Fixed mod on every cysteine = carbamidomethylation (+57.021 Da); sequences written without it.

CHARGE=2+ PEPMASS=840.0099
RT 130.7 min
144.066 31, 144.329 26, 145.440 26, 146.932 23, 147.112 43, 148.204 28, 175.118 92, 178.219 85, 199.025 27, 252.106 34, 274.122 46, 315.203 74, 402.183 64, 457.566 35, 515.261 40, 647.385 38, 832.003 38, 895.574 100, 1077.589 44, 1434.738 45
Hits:
* CLQLLRPGGILAVLR, probable, 90%
Modifications: only the fixed ones; Molecular formula: C75H135N23O18S; Cleavages seen: 5 of 14; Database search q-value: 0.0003; Protein match: Catechol O-methyltransferase domain-containing protein 1 (COMTD1, Q86VU5); Residues: 198-212; Organism: Homo sapiens
Ion assignments:
y9	895.57
y1	175.12
b3	402.18
b2	274.12
b4	515.26

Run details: Sampled organism(s): Homo sapiens. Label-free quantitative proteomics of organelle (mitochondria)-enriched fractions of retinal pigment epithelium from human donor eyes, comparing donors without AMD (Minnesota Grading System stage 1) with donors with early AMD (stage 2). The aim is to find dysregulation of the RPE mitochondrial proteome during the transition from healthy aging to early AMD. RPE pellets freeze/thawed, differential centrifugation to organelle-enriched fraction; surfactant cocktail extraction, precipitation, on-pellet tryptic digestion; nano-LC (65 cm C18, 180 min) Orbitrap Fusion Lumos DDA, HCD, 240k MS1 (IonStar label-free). Sample details: material: retinal pigment epithelium, organelle-enriched fraction; clinical group: early AMD (Minnesota Grading System stage 2). The proteins were cleaved with trypsin. Analysis was carried out on Orbitrap Fusion Lumos.